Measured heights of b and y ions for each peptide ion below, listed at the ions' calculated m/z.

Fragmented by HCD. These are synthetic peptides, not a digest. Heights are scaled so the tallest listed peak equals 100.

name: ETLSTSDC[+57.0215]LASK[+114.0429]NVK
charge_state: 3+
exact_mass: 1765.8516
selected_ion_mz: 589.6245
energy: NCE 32
mz: [147.113, 231.098, 246.181, 344.182, 345.201, 360.224, 380.719, 431.214, 517.277, 574.790, 602.362, 618.306, 668.830, 689.394, 712.346, 734.320, 760.431, 768.888, 873.515, 894.351, 1033.546, 1148.573, 1235.605, 1336.653]
I: [14, 11, 4, 2, 2, 14, 3, 1, 8, 6, 16, 10, 9, 66, 12, 2, 100, 3, 32, 2, 16, 14, 11, 2]
label: ["y1+", "b2+", "y2+", "b3+", "y5++", "y3+", "y6++", "b4+", "y8++", "y9++", "y4+", "y10++", "y11++", "y5+", "y12++", "b7+", "y6+", "y13++", "y7+", "b8+", "y8+", "y9+", "y10+", "y11+"]

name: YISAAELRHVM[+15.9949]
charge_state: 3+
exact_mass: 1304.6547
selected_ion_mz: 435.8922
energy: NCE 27
mz: [166.053, 265.122, 277.155, 336.187, 400.708, 402.181, 436.226, 471.745, 506.261, 515.261, 558.282, 571.803, 671.366, 800.408, 871.445, 942.483]
I: [10, 6, 7, 2, 2, 2, 14, 9, 5, 100, 3, 18, 5, 6, 8, 2]
label: ["y1+", "y2+", "b2+", "y5++", "y6++", "y3+", "y7++", "y8++", "b5+", "y9++", "y4+", "y10++", "y5+", "y6+", "y7+", "y8+"]

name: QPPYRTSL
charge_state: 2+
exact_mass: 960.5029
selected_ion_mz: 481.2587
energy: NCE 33
mz: [132.102, 219.134, 368.703, 415.711, 417.229, 476.283, 639.346, 736.399]
I: [5, 3, 14, 13, 8, 9, 16, 100]
label: ["y1+", "y2+", "y6++", "b7++", "y7++", "y4+", "y5+", "y6+"]

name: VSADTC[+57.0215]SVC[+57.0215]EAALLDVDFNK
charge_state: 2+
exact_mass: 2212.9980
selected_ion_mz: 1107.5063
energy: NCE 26
mz: [147.113, 187.108, 261.156, 373.172, 408.224, 474.219, 523.251, 622.320, 634.250, 721.282, 737.346, 820.351, 850.430, 870.900, 963.515, 980.381, 1014.456, 1034.552, 1057.972, 1105.589, 1109.424, 1180.461, 1234.631, 1251.498, 1364.582, 1394.662, 1477.666, 1493.730, 1580.762, 1740.793]
I: [6, 3, 18, 6, 21, 14, 62, 36, 22, 16, 100, 19, 75, 5, 63, 5, 6, 60, 5, 49, 12, 16, 27, 19, 16, 100, 7, 18, 31, 7]
label: ["y1+", "b2+", "y2+", "b4+", "y3+", "b5+", "y4+", "y5+", "b6+", "b7+", "y6+", "b8+", "y7+", "y15++", "y8+", "b9+", "y18++", "y9+", "y19++", "y10+", "b10+", "b11+", "y11+", "b12+", "b13+", "y12+", "b14+", "y13+", "y14+", "y15+"]

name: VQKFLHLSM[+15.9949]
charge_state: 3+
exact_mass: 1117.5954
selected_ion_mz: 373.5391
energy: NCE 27
mz: [166.053, 228.134, 252.152, 253.085, 356.229, 366.169, 377.224, 433.766, 446.241, 477.282, 503.228, 503.298, 510.271, 616.312, 753.441, 763.381]
I: [100, 93, 11, 74, 4, 19, 52, 26, 33, 48, 30, 15, 11, 11, 22, 26]
label: ["y1+", "b2+", "b4++", "y2+", "b3+", "y3+", "b6++", "b7++", "y7++", "b8++", "y4+", "b4+", "y8++", "y5+", "b6+", "y6+"]

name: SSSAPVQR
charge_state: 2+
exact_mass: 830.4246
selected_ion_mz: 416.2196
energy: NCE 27
mz: [175.071, 175.119, 250.153, 262.103, 285.672, 303.178, 333.140, 402.246, 499.299, 570.336, 657.368, 744.400]
I: [21, 8, 47, 5, 3, 3, 2, 6, 100, 22, 63, 3]
label: ["b2+", "y1+", "y4++", "b3+", "y5++", "y2+", "b4+", "y3+", "y4+", "y5+", "y6+", "y7+"]

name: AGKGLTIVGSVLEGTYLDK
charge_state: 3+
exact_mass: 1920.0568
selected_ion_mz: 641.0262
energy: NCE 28
mz: [147.113, 262.140, 321.203, 370.737, 375.224, 399.248, 427.266, 442.764, 469.745, 492.298, 519.279, 528.314, 538.287, 548.840, 639.335, 641.398, 696.356, 740.466, 797.488, 825.399, 884.520, 938.483, 983.588, 1037.551, 1096.672, 1124.583, 1181.605, 1280.673]
I: [6, 13, 1, 9, 12, 8, 9, 9, 10, 4, 1, 11, 10, 2, 10, 49, 76, 17, 10, 83, 27, 100, 26, 10, 2, 8, 22, 1]
label: ["y1+", "y2+", "b7++", "b8++", "y3+", "b9++", "b5+", "b10++", "y8++", "b11++", "y9++", "b6+", "y4+", "b12++", "y5+", "b7+", "y6+", "b8+", "b9+", "y7+", "b10+", "y8+", "b11+", "y9+", "b12+", "y10+", "y11+", "y12+"]

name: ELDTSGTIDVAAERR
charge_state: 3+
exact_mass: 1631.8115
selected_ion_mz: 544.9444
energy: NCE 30
mz: [166.114, 175.119, 243.134, 331.220, 351.206, 358.161, 408.720, 465.262, 515.786, 544.296, 587.812, 602.337, 638.336, 695.850, 701.405, 752.392, 816.432]
I: [2, 7, 5, 7, 25, 1, 3, 7, 10, 100, 89, 2, 57, 84, 4, 5, 1]
label: ["y2++", "y1+", "b2+", "y2+", "y6++", "b3+", "y7++", "y8++", "y9++", "y10++", "y11++", "y5+", "y12++", "y13++", "y6+", "y14++", "y7+"]